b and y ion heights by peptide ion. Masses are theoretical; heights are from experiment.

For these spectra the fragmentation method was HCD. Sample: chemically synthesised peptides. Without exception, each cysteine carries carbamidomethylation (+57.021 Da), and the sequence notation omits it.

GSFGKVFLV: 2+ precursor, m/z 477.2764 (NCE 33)
118.086:999 y1;
145.061:252 b2;
231.170:455 y2;
292.129:62 b3;
349.151:87 b4;
378.239:57 y3;
477.246:237 b5;
576.314:404 b6;
605.402:34 y5;
662.424:357 y6;
723.382:805 b7;
809.492:177 y7;
836.466:208 b8

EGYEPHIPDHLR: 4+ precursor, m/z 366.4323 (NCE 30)
175.119:106 y1;
187.071:6 b2;
213.135:163 y3^2;
270.648:20 y4^2;
288.203:210 y2;
296.500:164 y7^3;
319.174:345 y5^2;
328.851:277 y8^3;
375.716:78 y6^2;
425.262:334 y3;
444.246:128 y7^2;
492.772:147 y8^2;
540.289:113 y4;
637.342:999 y5;
750.426:167 y6;
887.485:34 y7

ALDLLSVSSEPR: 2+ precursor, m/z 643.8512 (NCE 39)
175.119:999 y1;
185.128:551 b2;
272.172:663 y2;
300.155:965 b3;
413.239:93 b4;
575.278:211 y5;
674.347:191 y6;
761.379:728 y7;
874.463:311 y8;
987.547:82 y9;
1102.574:152 y10

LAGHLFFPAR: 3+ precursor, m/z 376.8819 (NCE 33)
172.108:100 y3^2;
175.119:350 y1;
185.128:60 b2;
245.642:13 y4^2;
246.156:82 y2;
343.209:760 y3;
379.209:318 b4;
444.248:274 y7^2;
472.759:106 y8^2;
490.277:467 y4;
492.293:99 b5;
508.277:190 y9^2;
637.346:999 y5;
639.361:146 b6;
750.430:703 y6;
887.489:14 y7

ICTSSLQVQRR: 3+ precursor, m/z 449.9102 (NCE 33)
175.119:89 y1;
274.122:51 b2;
279.677:6 y4^2;
331.220:4 y2;
343.706:10 y5^2;
375.170:4 b3;
400.248:25 y6^2;
443.764:53 y7^2;
459.279:9 y3;
487.281:169 y8^2;
537.804:813 y9^2;
558.347:9 y4;
617.820:999 y10^2;
662.318:1 b6;
686.406:9 y5;
973.554:5 y8

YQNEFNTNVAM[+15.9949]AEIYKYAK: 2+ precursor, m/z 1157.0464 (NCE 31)
147.113:115 y1;
218.150:256 y2;
292.129:999 b2;
381.213:679 y3;
406.172:477 b3;
509.308:513 y4;
535.215:591 b4;
672.372:656 y5;
682.283:206 b5;
785.456:416 y6;
889.943:77 y15^2;
897.374:81 b7;
914.498:110 y7;
985.535:239 y8;
1110.485:242 b9;
1132.571:71 y9;
1203.608:512 y10;
1416.719:88 y12;
1631.810:82 y14

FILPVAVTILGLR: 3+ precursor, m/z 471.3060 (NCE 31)
175.119:331 y1;
261.160:999 b2;
345.224:296 y3;
458.309:535 y4;
672.440:319 y6;
771.509:173 y7;
842.546:777 y8;
941.614:306 y9

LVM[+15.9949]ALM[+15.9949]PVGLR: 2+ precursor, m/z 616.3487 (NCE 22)
175.119:48 y1;
213.160:134 b2;
288.203:13 y2;
344.694:2 y6^2;
345.224:131 y3;
360.195:214 b3;
401.236:6 y7^2;
431.232:145 b4;
436.755:2 y8^2;
444.293:11 y4;
510.272:999 y9^2;
541.346:414 y5;
544.316:150 b5;
559.807:140 y10^2;
688.381:303 y6;
691.352:215 b6;
788.404:4 b7;
801.465:164 y7;
872.502:256 y8;
887.473:53 b8;
944.494:6 b9;
1019.538:219 y9;
1057.578:22 b10;
1118.606:3 y10

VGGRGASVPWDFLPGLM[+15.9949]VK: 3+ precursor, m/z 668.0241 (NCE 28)
147.113:69 y1;
330.691:197 y6^2;
387.233:28 y7^2;
391.219:58 b9^2;
541.773:330 b11^2;
585.310:72 b7;
615.307:190 b12^2;
659.847:185 y11^2;
660.375:999 y6;
684.379:539 b8;
773.459:93 y7;
920.527:106 y8;
1035.554:126 y9;
1082.538:111 b11;
1229.606:78 b12;
1342.690:56 b13